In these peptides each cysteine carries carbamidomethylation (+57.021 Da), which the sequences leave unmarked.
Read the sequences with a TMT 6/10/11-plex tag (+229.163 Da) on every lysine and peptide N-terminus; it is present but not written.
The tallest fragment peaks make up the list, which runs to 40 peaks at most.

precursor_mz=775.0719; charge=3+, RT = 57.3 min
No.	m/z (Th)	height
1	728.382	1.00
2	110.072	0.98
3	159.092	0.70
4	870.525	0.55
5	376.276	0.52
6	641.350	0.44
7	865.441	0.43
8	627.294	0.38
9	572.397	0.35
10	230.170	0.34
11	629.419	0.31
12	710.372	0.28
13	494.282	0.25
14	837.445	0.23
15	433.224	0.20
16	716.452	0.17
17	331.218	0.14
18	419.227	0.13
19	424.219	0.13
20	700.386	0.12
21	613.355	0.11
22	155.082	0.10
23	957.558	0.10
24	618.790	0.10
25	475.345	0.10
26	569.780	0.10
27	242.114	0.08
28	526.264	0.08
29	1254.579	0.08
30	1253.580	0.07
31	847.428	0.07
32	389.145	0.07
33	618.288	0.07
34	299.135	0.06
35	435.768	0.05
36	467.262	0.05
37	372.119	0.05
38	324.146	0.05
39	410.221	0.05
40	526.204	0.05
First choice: TYFSHWSDLSPGSGPVK
Probability correct: 99%
Formula: C102[13C]8H161N23[15N]2O30
Calculated mass: 2322.2050 Da
Precursor mass error: -4.8 ppm
Share of listed intensity explained: 97%
Cleavages seen: 15 of 16
From protein: Hemoglobin subunit alpha (si:ch211-5k11.8, Q6ZM17)
Taxon: Danio rerio
Peaks accounted for: imm H (110.072) | internal PG (155.082) | imm W (159.092) | intact tag (230.170) | internal SPG (242.114) | internal PGSG (299.135) | internal HW (324.146) | b1+ (331.218) | y1+ (376.276) | internal WSD (389.145) | b5-H2O++ (424.219) | b5++ (433.224) | y7++ (435.768) | y2+ (475.345) | b2+ (494.282) | internal HWSD (526.204) | b6++ (526.264) | b7++ (569.780) | y3+ (572.397) | a3+ (613.355) | b8-H2O++ (618.288) | b8-H2O++ iso1 (618.790) | b8++ (627.294) | y4+ (629.419) | b3+ (641.350) | a4+ (700.386) | b4-H2O+ (710.372) | y5+ (716.452) | b4+ (728.382) | a5+ (837.445) | b5-H2O+ (847.428) | b5+ (865.441) | y7+ (870.525) | y8+ (957.558) | b8+ (1253.580) | b8+ iso1 (1254.579)

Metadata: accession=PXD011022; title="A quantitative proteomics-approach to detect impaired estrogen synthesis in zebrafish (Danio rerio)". Material from Danio rerio was analysed. Conditions of this sample: material: liver; time: 21 days exposure. For digestion, trypsin was used. The mass spectrometer used for acquisition was Q Exactive.